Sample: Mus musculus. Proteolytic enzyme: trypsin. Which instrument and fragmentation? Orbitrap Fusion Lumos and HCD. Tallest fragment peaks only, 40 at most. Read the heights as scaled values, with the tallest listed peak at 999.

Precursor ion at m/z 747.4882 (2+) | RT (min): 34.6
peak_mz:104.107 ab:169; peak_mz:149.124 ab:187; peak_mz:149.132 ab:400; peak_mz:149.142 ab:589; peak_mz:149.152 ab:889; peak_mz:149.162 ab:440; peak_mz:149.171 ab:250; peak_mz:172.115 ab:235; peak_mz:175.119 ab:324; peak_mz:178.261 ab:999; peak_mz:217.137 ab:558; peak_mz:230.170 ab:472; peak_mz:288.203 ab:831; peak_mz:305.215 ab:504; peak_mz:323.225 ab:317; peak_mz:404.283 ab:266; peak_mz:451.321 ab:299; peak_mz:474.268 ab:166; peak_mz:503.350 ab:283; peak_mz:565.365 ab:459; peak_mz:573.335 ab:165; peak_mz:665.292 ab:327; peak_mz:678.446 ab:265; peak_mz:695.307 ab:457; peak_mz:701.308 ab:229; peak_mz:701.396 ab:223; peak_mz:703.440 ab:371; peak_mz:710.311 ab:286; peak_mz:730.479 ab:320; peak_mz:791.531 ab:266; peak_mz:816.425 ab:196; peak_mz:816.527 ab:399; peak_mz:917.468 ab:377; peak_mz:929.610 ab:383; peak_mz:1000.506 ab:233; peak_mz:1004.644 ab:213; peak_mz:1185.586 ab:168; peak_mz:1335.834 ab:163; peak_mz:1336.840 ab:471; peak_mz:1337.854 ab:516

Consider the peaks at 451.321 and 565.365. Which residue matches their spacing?
With a residue mass of 114.043, asparagine (N) matches the gap of 114.044.

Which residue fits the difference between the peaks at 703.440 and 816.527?
The observed gap, 113.087, agrees with the residue mass of leucine or isoleucine (L/I), 113.084.

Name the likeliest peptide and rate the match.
{"GK[TMTpro]NVLINK[TMTpro]": "98%"}

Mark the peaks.
451.32 y1, 565.37 y2, 678.45 y3, 791.53 y4, 1004.64 y6, 703.44 b4, 816.53 b5, 929.61 b6, 305.22 cleaved tag

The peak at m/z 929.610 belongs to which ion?
Ion: b6. m/z: 929.610. Corresponds to the first 6 residues (GKNVLI), charge 1+.

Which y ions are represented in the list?
y1, y2, y3, y4 and y6.

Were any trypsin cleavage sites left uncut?
Count: 1. Location: after K2.

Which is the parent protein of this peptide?
Calreticulin (Calr, P14211), residues 152 to 159.